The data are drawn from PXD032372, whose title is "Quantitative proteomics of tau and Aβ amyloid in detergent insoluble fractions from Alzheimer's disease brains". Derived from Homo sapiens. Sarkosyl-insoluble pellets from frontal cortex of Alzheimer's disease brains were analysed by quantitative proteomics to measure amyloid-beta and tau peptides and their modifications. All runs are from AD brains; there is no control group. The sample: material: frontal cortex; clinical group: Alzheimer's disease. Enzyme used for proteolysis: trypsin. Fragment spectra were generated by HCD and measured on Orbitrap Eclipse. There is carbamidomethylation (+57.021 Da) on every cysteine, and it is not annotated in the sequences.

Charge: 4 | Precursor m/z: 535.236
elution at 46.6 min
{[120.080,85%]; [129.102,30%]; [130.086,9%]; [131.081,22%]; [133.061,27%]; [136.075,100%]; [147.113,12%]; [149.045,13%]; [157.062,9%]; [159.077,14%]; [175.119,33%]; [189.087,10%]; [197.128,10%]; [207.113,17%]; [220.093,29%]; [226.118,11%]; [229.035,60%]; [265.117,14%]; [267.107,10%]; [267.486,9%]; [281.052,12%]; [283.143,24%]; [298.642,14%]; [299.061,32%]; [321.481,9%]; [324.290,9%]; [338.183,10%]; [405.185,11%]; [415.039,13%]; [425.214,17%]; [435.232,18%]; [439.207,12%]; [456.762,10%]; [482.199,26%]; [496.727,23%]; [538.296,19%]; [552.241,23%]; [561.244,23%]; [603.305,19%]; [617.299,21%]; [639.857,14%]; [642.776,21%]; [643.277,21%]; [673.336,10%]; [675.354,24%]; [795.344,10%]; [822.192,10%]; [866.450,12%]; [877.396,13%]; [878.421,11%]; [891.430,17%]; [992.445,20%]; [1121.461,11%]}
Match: SQHEPQFYEDSDHLSYR [near certain]
PTMs: none
Formula: C93H128N26O33
Monoisotopic mass: 2136.9137 Da
Share of listed intensity explained: 45%
Fragment assignments:
- 120.080: immonium F
- 136.075: immonium Y
- 175.119: y1+
- 226.118: internal-PQ
- 267.107: internal-HE
- 338.183: y2+
- 425.214: y3+
- 439.207: y7++
- 482.199: b4+
- 496.727: y8++
- 538.296: y4+
- 552.241: y9-H2O++
- 561.244: y9++
- 642.776: y10++
- 643.277: y10++ isotope
- 675.354: y5+
- 992.445: y8+